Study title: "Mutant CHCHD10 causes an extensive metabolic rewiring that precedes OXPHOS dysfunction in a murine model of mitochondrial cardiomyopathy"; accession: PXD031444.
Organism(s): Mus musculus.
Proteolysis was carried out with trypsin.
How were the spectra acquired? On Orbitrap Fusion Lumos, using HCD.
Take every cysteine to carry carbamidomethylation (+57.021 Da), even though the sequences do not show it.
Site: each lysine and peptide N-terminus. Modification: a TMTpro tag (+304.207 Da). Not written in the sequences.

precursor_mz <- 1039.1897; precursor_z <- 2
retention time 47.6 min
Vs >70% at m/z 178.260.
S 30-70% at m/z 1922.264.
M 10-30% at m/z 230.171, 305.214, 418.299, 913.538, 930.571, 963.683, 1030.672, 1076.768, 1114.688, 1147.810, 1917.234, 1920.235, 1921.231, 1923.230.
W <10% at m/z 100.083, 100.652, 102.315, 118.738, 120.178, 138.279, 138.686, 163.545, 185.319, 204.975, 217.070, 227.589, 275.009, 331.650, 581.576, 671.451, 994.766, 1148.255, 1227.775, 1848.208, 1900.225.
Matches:
1. IKIIAPPERK (0.99)
PTMs: only the fixed ones
Monoisotopic mass: 2076.3605 Da
Error: +2.1 ppm
Bonds covered: 6 of 9
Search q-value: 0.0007
Order taken from the database: E8-K10
Annotated peaks: cleaved tag at 305.214 | b1 at 418.299 | b7++ at 671.451 | y5-NH3 at 913.538 | y5 at 930.571 | b3 at 963.683 | prec-NH3++ at 1030.672 | b4 at 1076.768 | y7 at 1114.688 | b5 at 1147.810 | y8 at 1227.775